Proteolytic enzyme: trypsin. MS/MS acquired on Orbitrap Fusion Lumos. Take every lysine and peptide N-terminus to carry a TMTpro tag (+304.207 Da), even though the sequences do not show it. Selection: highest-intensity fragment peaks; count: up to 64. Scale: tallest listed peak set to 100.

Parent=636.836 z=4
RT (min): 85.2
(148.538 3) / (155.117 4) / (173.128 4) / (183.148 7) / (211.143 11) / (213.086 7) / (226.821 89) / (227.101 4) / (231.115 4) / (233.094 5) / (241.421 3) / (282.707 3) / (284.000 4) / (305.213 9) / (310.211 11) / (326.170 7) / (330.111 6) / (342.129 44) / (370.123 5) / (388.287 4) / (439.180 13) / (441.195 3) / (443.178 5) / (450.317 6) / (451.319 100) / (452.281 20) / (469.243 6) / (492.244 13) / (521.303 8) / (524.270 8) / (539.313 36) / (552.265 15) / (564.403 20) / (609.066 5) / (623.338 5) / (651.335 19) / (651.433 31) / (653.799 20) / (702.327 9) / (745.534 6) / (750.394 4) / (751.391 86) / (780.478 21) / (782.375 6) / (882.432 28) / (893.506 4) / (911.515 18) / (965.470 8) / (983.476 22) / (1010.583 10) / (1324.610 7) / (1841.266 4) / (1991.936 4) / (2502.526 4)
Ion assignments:
451.319 → y1 +K
564.403 → y2 +I
282.707 → y2 2+
651.433 → y3 +S
780.478 → y4 +E
911.515 → y5 +M
1010.583 → y6 +V
452.281 → b1 +F
539.313 → b2 +S
751.391 → b4 +PD
882.432 → b5 +M
983.476 → b6 +T
1324.610 → b9 +PED
893.506 → y5-H2O
521.303 → b2-H2O
965.470 → b6-H2O
183.148 → PI-CO internal
211.143 → PI internal
213.086 → PD internal
227.101 → PE internal
231.115 → VM internal
233.094 → MT internal
310.211 → PIV internal
326.170 → DPI internal
342.129 → PED internal
439.180 → PEDP internal
443.178 → TPED internal
552.265 → PEDPI internal
651.335 → PEDPIV internal
305.213 → cleaved tag
Call: FSPDMTPEDPIVMESIK [confident, 99%]
Formula: C101[13C]14H184N20[15N]4O35S2 | Intensity explained: 72%